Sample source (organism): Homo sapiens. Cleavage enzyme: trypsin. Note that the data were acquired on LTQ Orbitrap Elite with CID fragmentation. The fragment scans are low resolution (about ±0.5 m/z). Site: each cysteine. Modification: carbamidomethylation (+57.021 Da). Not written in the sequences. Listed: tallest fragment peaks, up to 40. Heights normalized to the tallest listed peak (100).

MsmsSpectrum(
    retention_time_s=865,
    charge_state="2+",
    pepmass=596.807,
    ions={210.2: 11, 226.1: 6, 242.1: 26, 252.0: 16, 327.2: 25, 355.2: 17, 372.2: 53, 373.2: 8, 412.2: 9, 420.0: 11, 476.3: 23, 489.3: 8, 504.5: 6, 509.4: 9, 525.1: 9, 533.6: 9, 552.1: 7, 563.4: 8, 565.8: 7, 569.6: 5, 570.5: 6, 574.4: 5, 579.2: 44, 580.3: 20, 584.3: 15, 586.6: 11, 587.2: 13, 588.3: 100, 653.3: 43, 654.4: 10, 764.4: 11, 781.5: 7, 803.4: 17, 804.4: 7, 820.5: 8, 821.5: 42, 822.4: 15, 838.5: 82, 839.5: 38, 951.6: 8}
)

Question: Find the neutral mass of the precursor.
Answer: 1191.599 Da, found by subtracting 1.00728 from the m/z and multiplying the difference by 2.

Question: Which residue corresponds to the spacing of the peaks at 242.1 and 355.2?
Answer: That is a gap of 113.1, so it matches leucine or isoleucine (L/I) (residue mass 113.1).

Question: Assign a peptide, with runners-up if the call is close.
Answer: [Formyl]-VNIGQGSHPQK
P(correct): 85%

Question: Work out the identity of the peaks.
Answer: y3 372.2 | y4 509.4 | y6 653.3 | y7 781.5 | y8 838.5 | y8(2+) 420.0 | y9 951.6 | y9(2+) 476.3 | y10(2+) 533.6 | b2 242.1 | b3 355.2 | b4 412.2 | b8 821.5 | y7-17 764.4 | y8-18 820.5 | b8-18 803.4 | a3 327.2 | precursor-18(2+) 588.3 | y3 13C 373.2 | y6 13C 654.4 | b8 13C 822.4 | y8 13C 839.5

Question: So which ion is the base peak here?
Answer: The peak at m/z 588.3 is precursor-18(2+): the whole peptide after loss of water.

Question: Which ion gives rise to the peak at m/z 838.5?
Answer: m/z 838.5 is y8: the last 8 residues (GQGSHPQK), charge 1+.

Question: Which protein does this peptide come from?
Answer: Filamin-B (FLNB, O75369), residues 734 to 744.